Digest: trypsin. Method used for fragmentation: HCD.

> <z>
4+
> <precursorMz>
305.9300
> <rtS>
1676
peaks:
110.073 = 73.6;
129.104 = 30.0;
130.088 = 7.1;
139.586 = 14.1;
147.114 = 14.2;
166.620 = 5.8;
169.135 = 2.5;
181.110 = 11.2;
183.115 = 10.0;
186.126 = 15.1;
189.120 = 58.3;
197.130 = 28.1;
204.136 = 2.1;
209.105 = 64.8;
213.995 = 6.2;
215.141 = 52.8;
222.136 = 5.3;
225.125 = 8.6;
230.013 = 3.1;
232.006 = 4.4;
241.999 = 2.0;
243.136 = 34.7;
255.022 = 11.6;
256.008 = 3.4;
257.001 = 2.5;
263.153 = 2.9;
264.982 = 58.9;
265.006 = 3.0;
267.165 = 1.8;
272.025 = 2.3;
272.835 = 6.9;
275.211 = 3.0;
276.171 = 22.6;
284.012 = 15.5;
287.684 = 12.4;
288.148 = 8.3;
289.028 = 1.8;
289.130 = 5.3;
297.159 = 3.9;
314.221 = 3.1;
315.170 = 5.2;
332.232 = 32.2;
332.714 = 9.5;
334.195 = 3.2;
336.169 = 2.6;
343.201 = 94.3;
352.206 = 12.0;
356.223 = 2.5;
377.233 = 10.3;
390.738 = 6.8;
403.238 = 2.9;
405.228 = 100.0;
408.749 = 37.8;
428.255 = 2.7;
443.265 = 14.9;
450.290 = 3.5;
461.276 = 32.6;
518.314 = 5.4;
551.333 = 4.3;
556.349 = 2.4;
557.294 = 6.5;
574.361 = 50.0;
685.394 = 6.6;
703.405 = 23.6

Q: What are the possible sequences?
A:
#1 HAPVLELEGKK (prob. 0.90)

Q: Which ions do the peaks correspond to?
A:
ion	m/z
y1	147.114
y2	275.211
y3	332.232
y3++	166.620
y4	461.276
y5	574.361
y5++	287.684
y6	703.405
y6++	352.206
y7++	408.749
y7+++	272.835
b2	209.105
b4	405.228
b5	518.314
y1-H2O	129.104
y1-NH3	130.088
y3-H2O	314.221
y4-H2O	443.265
y4-H2O++	222.136
y5-H2O	556.349
y6-H2O	685.394
y6-H2O++	343.201
b3-H2O	288.148
a2	181.110
a4	377.233
internal PV-CO	169.135
internal GK	186.126
internal PV	197.130
internal LE-CO	215.141
internal LE-H2O	225.125
internal LE	243.136
internal EGK-H2O	297.159
internal EGK	315.170
internal LEL	356.223
internal LEGK	428.255
imm(H)	110.073

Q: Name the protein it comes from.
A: Adenylyl cyclase-associated protein 2 (CAP2, P40123), residues 321 to 331.

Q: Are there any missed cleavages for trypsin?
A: Yes, 1: after K10.